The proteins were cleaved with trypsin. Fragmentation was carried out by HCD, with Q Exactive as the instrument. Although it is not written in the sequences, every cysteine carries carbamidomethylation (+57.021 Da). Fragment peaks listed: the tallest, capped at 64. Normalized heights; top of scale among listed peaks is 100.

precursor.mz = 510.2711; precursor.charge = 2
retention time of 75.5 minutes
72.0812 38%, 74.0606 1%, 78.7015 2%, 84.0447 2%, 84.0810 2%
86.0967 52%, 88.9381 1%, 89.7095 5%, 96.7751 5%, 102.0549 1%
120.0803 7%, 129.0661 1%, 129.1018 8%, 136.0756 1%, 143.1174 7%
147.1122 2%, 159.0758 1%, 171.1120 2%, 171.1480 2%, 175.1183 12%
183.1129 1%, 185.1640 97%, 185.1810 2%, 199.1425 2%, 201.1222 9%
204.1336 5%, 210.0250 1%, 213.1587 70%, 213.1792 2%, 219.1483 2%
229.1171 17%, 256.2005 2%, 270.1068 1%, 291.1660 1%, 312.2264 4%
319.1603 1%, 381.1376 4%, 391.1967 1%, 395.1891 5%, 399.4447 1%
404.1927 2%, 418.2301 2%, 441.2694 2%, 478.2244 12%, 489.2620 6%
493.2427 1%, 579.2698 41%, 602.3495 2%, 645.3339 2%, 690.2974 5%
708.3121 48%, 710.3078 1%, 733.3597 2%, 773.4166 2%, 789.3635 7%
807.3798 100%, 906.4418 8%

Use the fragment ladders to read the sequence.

Precursor record: m/z 510.2711 | charge 2+ | neutral mass 1018.528 Da.

In the y series, reading runs from the C-terminus and begins at water plus a proton (19.018):
y1 175.1183: +156.1005 = R
y3 391.1967: +216.0784 = a gap that may be D + T, or E + S (this step gives no order)
y4 478.2244: +87.0277 = S
y5 579.2698: +101.0454 = T
y6 708.3121: +129.0423 = E
y7 807.3798: +99.0677 = V
y8 906.4418: +99.0620 = V
MH+ - last y ion: 113.09 = L/I

Reading the b ions from the N-terminus, with a proton (1.007) as the start:
b2 213.1587: +212.1514 = a gap that may be L/I + V (this step gives no order)
b3 312.2264: +99.0677 = V
b4 441.2694: +129.0430 = E

These singly charged ions give only part of the sequence: LVVETS<gap 216.0784>R. Each L may be isoleucine.

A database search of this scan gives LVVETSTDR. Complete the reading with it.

216.0784 Da is TD, whose residues add up to 216.075.
Its calculated mass is 1018.529 Da, and the precursor gives 1018.528.

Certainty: confident
Annotated peaks: 72.0812 = immonium V | 74.0606 = immonium T | 84.0447 = immonium E-18 | 86.0967 = immonium L/I | 102.0549 = immonium E | 171.1480 = VV-28 internal | 175.1183 = y1 | 185.1640 = a2 | 199.1425 = VV internal | 201.1222 = VE-28 internal | 213.1587 = b2 | 229.1171 = VE internal | 312.2264 = b3 | 391.1967 = y3 | 395.1891 = y7-18^2+ | 404.1927 = y7^2+ | 441.2694 = b4 | 478.2244 = y4 | 579.2698 = y5 | 690.2974 = y6-18 | 708.3121 = y6 | 789.3635 = y7-18 | 807.3798 = y7 | 906.4418 = y8